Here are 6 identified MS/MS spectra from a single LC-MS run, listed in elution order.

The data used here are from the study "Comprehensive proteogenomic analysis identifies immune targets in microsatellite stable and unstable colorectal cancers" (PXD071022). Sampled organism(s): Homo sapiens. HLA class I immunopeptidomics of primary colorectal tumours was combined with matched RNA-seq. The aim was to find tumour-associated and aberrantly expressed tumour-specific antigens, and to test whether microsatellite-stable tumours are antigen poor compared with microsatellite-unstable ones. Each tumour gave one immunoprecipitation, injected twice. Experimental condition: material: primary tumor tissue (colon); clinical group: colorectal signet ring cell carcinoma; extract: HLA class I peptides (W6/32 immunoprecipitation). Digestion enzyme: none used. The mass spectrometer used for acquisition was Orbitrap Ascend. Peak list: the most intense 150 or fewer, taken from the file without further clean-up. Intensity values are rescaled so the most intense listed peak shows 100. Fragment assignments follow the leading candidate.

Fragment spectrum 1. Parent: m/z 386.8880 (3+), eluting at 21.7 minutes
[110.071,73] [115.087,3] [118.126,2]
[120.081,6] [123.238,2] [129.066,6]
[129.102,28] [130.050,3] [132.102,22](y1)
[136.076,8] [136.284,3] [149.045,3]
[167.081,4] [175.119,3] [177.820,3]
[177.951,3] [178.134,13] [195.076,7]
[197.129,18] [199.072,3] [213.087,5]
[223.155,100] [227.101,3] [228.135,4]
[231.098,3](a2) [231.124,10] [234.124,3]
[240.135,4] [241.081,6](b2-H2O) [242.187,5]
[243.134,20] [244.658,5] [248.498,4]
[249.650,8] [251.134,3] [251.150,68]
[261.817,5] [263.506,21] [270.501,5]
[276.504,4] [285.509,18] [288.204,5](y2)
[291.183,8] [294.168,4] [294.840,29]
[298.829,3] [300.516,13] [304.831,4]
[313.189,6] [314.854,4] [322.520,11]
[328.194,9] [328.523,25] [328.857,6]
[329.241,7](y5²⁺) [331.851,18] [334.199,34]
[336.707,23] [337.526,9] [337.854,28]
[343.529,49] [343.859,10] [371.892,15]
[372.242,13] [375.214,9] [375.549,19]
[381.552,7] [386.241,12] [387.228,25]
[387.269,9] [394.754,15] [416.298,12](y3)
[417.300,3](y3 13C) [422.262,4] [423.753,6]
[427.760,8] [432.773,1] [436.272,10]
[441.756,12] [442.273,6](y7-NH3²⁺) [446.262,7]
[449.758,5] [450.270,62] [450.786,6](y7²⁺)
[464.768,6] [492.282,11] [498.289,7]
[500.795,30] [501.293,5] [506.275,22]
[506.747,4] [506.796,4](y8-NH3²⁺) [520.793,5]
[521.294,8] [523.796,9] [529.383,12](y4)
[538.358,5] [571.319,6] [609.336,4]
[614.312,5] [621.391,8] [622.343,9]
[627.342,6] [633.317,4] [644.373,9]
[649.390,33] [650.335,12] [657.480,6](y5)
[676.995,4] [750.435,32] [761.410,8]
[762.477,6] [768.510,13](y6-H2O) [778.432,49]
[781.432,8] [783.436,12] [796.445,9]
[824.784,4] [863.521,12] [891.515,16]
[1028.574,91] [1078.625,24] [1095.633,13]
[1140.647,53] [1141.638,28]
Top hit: EENEKLKRI [good]

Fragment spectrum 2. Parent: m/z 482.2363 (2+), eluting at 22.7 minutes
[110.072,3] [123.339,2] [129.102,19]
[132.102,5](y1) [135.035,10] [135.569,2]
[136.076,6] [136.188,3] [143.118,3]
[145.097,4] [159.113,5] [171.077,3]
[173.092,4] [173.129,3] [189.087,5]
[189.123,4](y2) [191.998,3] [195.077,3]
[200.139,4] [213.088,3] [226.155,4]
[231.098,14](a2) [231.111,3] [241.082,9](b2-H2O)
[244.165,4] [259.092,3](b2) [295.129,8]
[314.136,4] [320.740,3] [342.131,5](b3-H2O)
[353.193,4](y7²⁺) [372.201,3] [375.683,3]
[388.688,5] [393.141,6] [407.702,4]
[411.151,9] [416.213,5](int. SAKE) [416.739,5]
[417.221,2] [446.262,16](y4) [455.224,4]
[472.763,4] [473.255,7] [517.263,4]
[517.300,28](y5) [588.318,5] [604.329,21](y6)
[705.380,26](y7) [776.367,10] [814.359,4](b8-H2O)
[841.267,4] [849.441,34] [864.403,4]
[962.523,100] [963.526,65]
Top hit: EETSAKEGL [firm]

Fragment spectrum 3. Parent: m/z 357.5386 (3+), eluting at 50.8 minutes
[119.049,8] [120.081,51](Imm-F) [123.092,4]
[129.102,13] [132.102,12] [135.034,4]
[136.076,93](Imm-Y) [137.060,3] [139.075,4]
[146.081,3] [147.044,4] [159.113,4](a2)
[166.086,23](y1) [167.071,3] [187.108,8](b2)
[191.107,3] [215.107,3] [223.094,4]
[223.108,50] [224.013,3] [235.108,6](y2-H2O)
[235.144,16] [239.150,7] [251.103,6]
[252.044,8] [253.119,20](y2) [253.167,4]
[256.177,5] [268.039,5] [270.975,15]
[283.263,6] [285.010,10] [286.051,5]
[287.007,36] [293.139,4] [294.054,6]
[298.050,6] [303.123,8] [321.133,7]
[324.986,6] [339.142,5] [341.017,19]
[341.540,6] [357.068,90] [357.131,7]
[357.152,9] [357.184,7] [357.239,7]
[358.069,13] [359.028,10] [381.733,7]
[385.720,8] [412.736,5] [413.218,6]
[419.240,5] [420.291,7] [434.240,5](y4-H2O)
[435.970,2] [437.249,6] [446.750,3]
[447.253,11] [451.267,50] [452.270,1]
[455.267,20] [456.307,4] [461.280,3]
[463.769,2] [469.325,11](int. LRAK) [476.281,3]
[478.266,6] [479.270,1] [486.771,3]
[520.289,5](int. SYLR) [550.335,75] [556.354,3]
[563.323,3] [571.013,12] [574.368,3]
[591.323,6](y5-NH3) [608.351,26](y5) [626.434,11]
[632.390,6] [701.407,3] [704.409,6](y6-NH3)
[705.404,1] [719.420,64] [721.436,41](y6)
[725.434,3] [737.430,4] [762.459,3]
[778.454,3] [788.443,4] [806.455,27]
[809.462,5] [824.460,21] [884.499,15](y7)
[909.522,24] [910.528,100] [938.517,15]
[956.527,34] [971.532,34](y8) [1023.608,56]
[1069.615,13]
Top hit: VSYLRAKSF [firm]

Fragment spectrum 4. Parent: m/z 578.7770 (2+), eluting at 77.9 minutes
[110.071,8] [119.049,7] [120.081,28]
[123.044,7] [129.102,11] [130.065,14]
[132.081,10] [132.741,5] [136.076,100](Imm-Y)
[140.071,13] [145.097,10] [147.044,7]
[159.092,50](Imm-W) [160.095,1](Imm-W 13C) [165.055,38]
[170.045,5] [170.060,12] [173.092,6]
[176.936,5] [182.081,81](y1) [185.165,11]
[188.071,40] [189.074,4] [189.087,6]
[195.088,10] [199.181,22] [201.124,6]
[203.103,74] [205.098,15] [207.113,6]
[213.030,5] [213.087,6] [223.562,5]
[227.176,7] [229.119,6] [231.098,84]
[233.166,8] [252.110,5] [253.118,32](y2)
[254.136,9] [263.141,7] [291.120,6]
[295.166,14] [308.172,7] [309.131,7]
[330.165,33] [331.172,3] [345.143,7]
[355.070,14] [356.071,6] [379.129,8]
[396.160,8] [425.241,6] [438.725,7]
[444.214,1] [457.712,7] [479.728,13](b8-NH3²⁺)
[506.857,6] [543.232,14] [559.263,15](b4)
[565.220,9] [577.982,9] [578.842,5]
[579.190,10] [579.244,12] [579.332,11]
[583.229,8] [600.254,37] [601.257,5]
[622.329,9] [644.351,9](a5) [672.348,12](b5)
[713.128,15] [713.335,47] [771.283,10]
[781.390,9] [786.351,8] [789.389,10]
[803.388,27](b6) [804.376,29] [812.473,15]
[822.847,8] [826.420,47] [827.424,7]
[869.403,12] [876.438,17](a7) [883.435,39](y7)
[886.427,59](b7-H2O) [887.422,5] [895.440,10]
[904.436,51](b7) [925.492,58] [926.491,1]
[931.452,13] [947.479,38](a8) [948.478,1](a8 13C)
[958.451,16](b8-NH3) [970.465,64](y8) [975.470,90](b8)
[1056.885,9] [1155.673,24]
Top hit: WSERLMTAY [firm]

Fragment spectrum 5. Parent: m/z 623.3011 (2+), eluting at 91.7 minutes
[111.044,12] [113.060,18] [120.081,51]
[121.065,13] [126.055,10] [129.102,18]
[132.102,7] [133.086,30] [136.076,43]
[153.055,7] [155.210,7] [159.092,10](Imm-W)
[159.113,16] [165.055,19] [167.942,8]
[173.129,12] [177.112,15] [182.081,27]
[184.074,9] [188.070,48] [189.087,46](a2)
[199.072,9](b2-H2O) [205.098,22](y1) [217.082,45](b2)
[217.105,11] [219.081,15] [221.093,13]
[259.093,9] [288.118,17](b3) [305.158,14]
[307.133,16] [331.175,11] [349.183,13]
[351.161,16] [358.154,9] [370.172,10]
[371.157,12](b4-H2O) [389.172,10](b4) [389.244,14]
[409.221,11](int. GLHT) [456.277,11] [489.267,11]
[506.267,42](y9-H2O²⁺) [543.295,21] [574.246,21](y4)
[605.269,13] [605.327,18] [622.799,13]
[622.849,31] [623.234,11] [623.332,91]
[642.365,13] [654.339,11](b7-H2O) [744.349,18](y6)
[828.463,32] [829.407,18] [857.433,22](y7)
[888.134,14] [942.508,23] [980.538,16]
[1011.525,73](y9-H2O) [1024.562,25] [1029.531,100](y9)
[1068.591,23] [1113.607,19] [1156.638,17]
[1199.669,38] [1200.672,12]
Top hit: SEATIGLHTMW [firm]

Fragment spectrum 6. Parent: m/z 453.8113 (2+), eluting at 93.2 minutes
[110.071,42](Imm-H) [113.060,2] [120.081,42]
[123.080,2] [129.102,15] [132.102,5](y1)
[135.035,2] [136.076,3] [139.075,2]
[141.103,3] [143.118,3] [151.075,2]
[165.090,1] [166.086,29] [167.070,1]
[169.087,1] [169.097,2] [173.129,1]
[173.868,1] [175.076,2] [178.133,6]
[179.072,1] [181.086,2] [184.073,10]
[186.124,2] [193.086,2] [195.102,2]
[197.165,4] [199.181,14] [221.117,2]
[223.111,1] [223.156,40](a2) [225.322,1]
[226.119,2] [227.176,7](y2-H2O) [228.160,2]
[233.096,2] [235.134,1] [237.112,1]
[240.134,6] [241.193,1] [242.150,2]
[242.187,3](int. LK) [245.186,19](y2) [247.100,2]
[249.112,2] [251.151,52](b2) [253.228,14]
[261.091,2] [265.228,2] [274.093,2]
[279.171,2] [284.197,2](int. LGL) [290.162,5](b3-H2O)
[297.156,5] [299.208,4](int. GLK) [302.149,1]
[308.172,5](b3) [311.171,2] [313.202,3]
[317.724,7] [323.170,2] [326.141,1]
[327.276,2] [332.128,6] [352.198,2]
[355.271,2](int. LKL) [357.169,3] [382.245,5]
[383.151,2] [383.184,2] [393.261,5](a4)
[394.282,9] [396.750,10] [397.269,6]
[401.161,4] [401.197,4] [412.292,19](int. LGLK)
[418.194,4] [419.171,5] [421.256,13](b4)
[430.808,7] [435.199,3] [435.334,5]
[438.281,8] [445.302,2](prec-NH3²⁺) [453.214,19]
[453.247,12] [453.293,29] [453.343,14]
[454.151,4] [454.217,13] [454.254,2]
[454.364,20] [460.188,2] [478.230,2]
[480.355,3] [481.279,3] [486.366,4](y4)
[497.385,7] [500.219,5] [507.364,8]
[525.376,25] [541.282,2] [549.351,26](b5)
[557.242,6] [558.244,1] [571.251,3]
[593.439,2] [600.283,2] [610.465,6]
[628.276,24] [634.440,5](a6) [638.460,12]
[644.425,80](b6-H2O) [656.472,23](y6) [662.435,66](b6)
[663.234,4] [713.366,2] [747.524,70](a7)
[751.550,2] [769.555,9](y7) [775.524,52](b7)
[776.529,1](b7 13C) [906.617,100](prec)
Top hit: HLGLKLLL [firm]